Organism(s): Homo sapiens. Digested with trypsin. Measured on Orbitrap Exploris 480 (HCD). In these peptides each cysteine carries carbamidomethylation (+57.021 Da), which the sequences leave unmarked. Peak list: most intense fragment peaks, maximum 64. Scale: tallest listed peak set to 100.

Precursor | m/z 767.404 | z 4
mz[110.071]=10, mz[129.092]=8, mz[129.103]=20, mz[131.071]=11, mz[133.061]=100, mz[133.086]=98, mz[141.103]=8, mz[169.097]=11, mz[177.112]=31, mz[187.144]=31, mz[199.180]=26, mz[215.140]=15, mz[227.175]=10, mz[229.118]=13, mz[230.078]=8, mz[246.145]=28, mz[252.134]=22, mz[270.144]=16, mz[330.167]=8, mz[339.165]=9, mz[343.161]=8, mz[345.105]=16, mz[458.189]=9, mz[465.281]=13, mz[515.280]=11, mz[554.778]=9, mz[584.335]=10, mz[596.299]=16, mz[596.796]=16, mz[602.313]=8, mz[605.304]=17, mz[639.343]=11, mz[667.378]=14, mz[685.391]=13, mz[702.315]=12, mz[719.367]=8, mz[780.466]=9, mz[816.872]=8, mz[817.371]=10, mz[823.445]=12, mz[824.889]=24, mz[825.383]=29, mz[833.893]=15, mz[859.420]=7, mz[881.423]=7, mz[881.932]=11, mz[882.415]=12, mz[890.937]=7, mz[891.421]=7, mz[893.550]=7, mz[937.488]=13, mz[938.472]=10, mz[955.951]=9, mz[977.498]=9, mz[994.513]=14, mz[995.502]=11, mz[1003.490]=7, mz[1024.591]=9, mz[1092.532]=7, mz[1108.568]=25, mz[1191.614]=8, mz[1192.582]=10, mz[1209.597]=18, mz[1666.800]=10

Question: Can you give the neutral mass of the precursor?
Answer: Multiplying (m/z − 1.00728) by 4 gives a neutral mass of 3065.587 Da.

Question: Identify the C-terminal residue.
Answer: N, asparagine.

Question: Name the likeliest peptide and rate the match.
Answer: IITHPNFNGNTLDNDIMLIKLSSPATLN
Assignment confidence: 99%
Competing matches: none close

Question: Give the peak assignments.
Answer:
110.071  imm H
133.061  y1
141.103  int PA-CO
169.097  int PA
187.144  int IT-CO
199.180  a2
215.140  int IT
227.175  b2
229.118  y2-NH3
230.078  int DN
246.145  y2
252.134  int PAT-H2O
270.144  int PAT
330.167  y3-NH3
343.161  int LDN
345.105  int DND
458.189  int LDND
465.281  b4
515.280  y5
554.778  b10++
596.299  b11-H2O++
596.796  b11-NH3++
602.313  y6
605.304  b11++
823.445  b7
824.889  b15-H2O++
825.383  b15-NH3++
833.893  b15++
881.423  b16-H2O++
881.932  b16-H2O++ iso1
937.488  b8
955.951  b17++
994.513  b9
1003.490  b18-H2O++
1192.582  b11-NH3
1209.597  b11

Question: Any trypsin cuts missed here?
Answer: The chain stayed uncut after K20, which makes 1.

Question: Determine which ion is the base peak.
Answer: For m/z 133.061, the assignment is y1: the last residue (N), charge 1+.

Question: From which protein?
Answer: Trypsin (P00761, Sus scrofa), residues 78 to 105.

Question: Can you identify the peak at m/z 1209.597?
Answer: The m/z 1209.597 peak is b11, meaning the first 11 residues (IITHPNFNGNT), charge 1+.